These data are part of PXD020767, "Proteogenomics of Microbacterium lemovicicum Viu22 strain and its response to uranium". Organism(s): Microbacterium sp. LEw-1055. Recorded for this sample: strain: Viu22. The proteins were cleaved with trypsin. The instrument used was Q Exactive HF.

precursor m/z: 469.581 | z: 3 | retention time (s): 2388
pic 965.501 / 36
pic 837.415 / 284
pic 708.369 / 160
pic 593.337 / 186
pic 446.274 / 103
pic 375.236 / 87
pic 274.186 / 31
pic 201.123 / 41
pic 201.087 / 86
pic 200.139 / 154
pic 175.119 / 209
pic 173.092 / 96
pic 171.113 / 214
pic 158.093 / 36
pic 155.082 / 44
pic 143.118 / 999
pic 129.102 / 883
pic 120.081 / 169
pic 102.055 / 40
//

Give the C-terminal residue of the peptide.
Residue: arginine (R).

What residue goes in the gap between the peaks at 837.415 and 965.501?
The difference is 128.086, which corresponds to lysine (K), residue mass 128.095.

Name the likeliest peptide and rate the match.
#1 AVEAAKEDFATVR (confidence 0.99)

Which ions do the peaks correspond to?
y1 = 175.119; y2 = 274.186; y3 = 375.236; y4 = 446.274; y5 = 593.337; y6 = 708.369; y7 = 837.415; y8 = 965.501; b2 = 171.113; y1-NH3 = 158.093; a2 = 143.118; AT-H2O internal = 155.082; AT internal = 173.092; AK internal = 200.139; EA internal = 201.087; TV internal = 201.123; E immonium = 102.055; F immonium = 120.081